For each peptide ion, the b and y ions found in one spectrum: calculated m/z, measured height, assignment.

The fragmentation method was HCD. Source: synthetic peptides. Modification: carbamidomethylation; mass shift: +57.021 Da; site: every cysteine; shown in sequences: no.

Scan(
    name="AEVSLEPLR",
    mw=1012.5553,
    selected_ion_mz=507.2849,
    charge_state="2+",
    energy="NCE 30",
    mz_values=[175.119, 201.087, 300.155, 314.195, 385.256, 387.187, 407.245, 514.298, 627.382, 714.414, 813.483],
    intensity_values=[5, 69, 8, 2, 31, 3, 4, 28, 29, 100, 61],
    annotation=["y1", "b2", "b3", "y5(2+)", "y3", "b4", "y7(2+)", "y4", "y5", "y6", "y7"]
)

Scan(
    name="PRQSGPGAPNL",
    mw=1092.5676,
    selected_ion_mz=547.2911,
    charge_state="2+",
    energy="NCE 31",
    mz_values=[132.102, 246.145, 254.161, 340.677, 343.198, 376.196, 382.220, 414.235, 424.722, 469.252, 481.744, 526.273, 568.309, 623.326, 680.347, 751.385, 962.480, 996.522],
    intensity_values=[2, 9, 2, 6, 48, 11, 1, 2, 6, 2, 5, 6, 2, 1, 13, 100, 6, 1],
    annotation=["y1", "y2", "b2", "b7(2+)", "y3", "b8(2+)", "b3", "y4", "b9(2+)", "b4", "b10(2+)", "b5", "y6", "b6", "b7", "b8", "b10", "y10"]
)

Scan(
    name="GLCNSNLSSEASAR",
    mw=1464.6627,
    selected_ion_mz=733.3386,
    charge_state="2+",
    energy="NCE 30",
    mz_values=[171.113, 175.119, 246.156, 331.143, 333.188, 354.170, 404.225, 445.186, 532.218, 533.268, 620.300, 648.286, 707.332, 759.345, 820.416, 934.459, 1021.491, 1135.534, 1295.564],
    intensity_values=[9, 7, 8, 15, 15, 7, 17, 2, 2, 9, 33, 11, 100, 6, 41, 37, 38, 48, 11],
    annotation=["b2", "y1", "y2", "b3", "y3", "y7(2+)", "y4", "b4", "b5", "y5", "y6", "y12(2+)", "y7", "b7", "y8", "y9", "y10", "y11", "y12"]
)